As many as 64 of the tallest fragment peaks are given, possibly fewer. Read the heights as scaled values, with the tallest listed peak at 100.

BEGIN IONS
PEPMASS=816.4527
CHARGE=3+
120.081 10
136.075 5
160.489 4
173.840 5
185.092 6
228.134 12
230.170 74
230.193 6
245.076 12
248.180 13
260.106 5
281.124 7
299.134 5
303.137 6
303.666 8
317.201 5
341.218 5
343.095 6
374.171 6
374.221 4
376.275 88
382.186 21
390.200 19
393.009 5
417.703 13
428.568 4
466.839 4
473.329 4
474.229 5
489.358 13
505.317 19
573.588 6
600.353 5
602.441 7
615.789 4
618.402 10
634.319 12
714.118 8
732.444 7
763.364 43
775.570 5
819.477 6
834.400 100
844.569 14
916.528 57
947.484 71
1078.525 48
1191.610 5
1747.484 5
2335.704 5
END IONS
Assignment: [+229.1629]-C[+57.0215]PFEAIMIINLPSNLEK[+229.1629] (99%)
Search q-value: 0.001
Observed mass: 2446.336 Da
What each peak is:
- 120.081: F immonium
- 185.092: PS internal
- 228.134: IN internal
- 230.170: whole tag
- 281.124: PSN-H2O internal
- 299.134: PSN internal
- 341.218: IIN internal
- 374.171: PFE internal
- 376.275: y1
- 390.200: b1
- 505.317: y2
- 618.402: y3
- 634.319: b3
- 732.444: y4
- 763.364: b4
- 819.477: y5
- 834.400: b5
- 916.528: y6
- 947.484: b6
- 1078.525: b7
- 1191.610: b8

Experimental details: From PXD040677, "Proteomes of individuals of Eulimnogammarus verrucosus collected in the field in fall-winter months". The sample: organism: Eulimnogammarus verrucosus; material: whole body; setting: lake littoral, field collected. enzyme=trypsin. Recorded on Q Exactive HF. The software merged each recognised isotope cluster into one peak at charge 1.